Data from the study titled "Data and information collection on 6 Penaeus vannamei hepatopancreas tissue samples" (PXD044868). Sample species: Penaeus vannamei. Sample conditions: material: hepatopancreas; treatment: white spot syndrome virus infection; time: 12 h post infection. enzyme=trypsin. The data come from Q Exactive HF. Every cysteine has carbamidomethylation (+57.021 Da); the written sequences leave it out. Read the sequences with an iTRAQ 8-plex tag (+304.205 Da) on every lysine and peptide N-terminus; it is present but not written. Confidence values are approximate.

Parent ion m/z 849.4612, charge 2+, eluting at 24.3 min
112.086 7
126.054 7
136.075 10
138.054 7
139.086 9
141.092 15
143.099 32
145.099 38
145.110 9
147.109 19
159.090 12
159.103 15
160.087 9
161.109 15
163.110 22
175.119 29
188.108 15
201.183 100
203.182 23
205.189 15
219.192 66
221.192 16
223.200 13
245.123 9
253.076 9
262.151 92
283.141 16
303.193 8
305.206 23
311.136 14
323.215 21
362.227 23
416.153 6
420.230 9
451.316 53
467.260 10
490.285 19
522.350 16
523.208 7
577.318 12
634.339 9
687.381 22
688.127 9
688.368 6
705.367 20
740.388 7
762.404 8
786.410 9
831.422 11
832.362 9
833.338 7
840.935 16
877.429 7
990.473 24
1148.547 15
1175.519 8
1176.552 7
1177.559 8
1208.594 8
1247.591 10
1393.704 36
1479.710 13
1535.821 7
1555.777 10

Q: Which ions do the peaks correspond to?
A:
  451.32 y1
  522.35 y2
  362.23 b1
  490.29 b2
  577.32 b3
  634.34 b4
  705.37 b5
  762.40 b6
  990.47 b8
  1176.55 b9
  1247.59 b10
  840.94 precursor-NH3^2
  159.09 imm(W)
  305.21 cleaved tag
  1177.56 b9 iso1

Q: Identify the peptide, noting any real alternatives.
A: GQSGAGNNWAK
Confidence in the match: 0.99
Next best: nothing close

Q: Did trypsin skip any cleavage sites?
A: Missed cleavages: none.

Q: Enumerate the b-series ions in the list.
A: b1, b2, b3, b4, b5, b6, b8, b9 and b10.

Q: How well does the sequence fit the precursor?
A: Theoretical m/z = 849.4626, thus error = -1.6 ppm.

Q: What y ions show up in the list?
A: y1 and y2.